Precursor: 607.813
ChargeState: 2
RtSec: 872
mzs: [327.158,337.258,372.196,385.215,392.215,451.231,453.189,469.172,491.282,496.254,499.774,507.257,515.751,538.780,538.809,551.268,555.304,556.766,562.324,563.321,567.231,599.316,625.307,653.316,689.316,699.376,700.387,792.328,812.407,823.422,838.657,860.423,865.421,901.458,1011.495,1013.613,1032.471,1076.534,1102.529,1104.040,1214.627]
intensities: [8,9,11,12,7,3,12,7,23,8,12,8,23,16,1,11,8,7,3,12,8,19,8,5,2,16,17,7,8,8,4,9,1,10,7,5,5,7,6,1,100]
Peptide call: LAEAMHAVTSGK - near certain
Mods: none
Molecular formula: C51H87N15O17S
Explained intensity: 54%
Source protein: Aspartate aminotransferase (CHLRE_06g257950v5, A0A2K3DMH6)
Location: 425-436
Marked peaks: b6++ at 327.158 | b4+ at 385.215 | y4+ at 392.215 | y9++ at 451.231 | y5+ at 491.282 | y10++ at 515.751 | y11++ at 551.268 | y6+ at 562.324 | b6+ at 653.316 | y7+ at 699.376 | y8-H2O+ at 812.407 | b8+ at 823.422 | y9+ at 901.458 | b10+ at 1011.495 | precursor+ at 1214.627

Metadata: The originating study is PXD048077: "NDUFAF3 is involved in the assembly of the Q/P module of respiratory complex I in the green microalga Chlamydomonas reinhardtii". Derived from Chlamydomonas reinhardtii. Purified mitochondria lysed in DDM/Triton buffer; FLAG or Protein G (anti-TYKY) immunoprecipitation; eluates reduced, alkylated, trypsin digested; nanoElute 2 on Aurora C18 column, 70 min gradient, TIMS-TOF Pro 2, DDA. Conditions of this sample: material: purified mitochondria; extract: immunoprecipitation eluate. Proteins were digested with trypsin. Acquisition was done on Q Exactive.